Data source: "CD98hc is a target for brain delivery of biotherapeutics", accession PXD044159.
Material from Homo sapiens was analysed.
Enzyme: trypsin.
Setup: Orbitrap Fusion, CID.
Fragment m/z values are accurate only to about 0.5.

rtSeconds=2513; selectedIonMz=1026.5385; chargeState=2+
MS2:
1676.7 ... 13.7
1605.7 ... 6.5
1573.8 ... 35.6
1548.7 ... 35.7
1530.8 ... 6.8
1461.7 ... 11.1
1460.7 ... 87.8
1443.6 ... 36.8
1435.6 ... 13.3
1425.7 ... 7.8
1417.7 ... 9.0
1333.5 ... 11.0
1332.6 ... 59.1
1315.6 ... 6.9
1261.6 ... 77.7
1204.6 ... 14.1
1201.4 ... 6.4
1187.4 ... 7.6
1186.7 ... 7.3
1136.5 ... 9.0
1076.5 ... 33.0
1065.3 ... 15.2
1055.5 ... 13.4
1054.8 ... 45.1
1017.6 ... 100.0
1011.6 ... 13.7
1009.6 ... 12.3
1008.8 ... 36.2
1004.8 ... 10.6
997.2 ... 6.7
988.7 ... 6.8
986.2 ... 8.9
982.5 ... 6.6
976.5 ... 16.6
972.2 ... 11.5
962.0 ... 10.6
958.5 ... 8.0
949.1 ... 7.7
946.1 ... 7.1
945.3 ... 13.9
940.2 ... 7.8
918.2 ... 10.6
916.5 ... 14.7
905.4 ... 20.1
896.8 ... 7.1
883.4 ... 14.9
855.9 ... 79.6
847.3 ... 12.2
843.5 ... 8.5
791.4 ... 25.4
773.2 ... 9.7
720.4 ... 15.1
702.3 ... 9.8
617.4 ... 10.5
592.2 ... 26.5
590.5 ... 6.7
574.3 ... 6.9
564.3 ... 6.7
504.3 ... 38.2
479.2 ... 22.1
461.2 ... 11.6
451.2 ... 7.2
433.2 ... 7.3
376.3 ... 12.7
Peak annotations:
- 1017.6: p-18(2+)
- 1460.7: y(12)
- 855.9: y(14)(2+)
- 1261.6: y(10)
- 1332.6: y(11)
- 504.3: y(3)
- 1443.6: y(12)-17
- 1548.7: b(14)
- 1573.8: y(13)
- 1076.5: y(8)
- 592.2: b(5)
- 791.4: b(7)
- 479.2: b(4)
- 905.4: y(15)(2+)
- 976.5: b(9)
- 720.4: b(6)
- 916.5: y(7)
- 1204.6: y(9)
- 1676.7: b(16)
- 1435.6: b(13)
- 376.3: y(1)
- 461.2: b(4)-18
- 1461.7: y(12) iso1
- 1333.5: y(11) iso1
- 962.0: y(16)(2+)
- 617.4: y(4)
- 702.3: b(6)-18
- 773.2: b(7)-18
- 1136.5: b(10)
- 1417.7: b(13)-18
- 958.5: b(9)-18
- 1187.4: y(9)-17
- 1186.7: y(9)-18
- 451.2: a(4)
- 574.3: b(5)-18
- 1315.6: y(11)-17
- 1530.8: b(14)-18
- 564.3: a(5)
- 1605.7: b(15)
Candidate: EIVHIQAGQC(+57.02)GNQIGAK(+229.16)
Confidence in the match: 0.45
Close rivals: EIVHLQAGQC(+57.02)GNQIGAK(+229.16) (confidence 0.45)
Precursor neutral mass: 2051.062 Da